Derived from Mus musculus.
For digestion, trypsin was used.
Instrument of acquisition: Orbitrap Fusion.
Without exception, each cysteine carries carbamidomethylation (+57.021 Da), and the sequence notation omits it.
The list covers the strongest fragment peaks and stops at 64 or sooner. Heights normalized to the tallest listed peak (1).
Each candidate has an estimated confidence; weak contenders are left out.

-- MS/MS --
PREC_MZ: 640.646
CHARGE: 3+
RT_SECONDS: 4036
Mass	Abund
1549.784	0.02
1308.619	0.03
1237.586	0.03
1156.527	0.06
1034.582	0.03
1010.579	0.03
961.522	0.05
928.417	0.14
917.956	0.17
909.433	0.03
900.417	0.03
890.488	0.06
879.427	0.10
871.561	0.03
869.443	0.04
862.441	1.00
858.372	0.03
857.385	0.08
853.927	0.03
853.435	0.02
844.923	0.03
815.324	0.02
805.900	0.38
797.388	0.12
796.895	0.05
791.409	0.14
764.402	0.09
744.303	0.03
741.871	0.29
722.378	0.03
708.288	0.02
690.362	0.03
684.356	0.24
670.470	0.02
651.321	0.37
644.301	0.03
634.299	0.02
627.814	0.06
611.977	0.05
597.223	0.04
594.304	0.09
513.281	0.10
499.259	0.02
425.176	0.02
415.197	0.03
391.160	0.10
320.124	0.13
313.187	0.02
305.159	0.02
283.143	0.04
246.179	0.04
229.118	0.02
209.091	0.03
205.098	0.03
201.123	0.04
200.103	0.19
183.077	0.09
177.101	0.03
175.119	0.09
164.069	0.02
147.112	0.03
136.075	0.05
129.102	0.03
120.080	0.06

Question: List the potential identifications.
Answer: GTEHGDFLALDLGGTNFR
Confidence in the match: near certain, 99%

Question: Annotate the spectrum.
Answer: 651.321 -> y_6, 928.417 -> b_9, 320.124 -> internal-GDF, 879.427 -> y_8, 594.304 -> y_5, 764.402 -> y_7, 175.119 -> y_1, 857.385 -> b_8, 1156.527 -> b_11, 120.080 -> imm F, 597.223 -> b_6, 744.303 -> b_7, 900.417 -> a_9, 1308.619 -> b_13-H2O, 634.299 -> y_6-NH3, 425.176 -> b_4, 305.159 -> y_2-NH3

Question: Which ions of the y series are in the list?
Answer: y1, y5, y6, y7 and y8.

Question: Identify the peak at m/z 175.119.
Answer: m/z: 175.119 | Ion: y_1 | Description: the last residue (R), charge 1+